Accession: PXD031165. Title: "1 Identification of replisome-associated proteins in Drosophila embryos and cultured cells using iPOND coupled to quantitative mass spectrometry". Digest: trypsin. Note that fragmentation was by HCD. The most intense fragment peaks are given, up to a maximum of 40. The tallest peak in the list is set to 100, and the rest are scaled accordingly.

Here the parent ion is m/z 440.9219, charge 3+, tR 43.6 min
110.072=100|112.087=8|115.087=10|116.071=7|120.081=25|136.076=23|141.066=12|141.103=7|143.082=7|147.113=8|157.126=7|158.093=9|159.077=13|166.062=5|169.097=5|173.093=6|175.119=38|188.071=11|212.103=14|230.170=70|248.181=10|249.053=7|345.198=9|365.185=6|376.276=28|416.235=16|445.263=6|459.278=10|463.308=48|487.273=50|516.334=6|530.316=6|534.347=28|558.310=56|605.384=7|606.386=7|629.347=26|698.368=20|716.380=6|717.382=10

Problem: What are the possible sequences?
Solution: (+229.16)-DAAAASAASK(+229.16) - 99%

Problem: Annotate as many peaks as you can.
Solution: 115.087 (internal AA-CO) | 141.066 (internal AS-H2O) | 143.082 (internal AA) | 159.077 (internal AS) | 230.170 (tag ion) | 345.198 (b1) | 376.276 (y1) | 416.235 (b2) | 459.278 (a3) | 463.308 (y2) | 487.273 (b3) | 516.334 (y3-H2O) | 530.316 (a4) | 534.347 (y3) | 558.310 (b4) | 605.384 (y4) | 629.347 (b5) | 698.368 (b6-H2O) | 716.380 (b6)

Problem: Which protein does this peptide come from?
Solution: FI22814p1 (CG12288-RA, S5NID7), residues 358 to 367 (other genes whose proteins hold it: 1).

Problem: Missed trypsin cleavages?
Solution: Count: 0.

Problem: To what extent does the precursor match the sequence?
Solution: The expected m/z is 440.9223, making the error -0.9 ppm.

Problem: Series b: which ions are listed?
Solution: b1, b2, b3, b4, b5 and b6.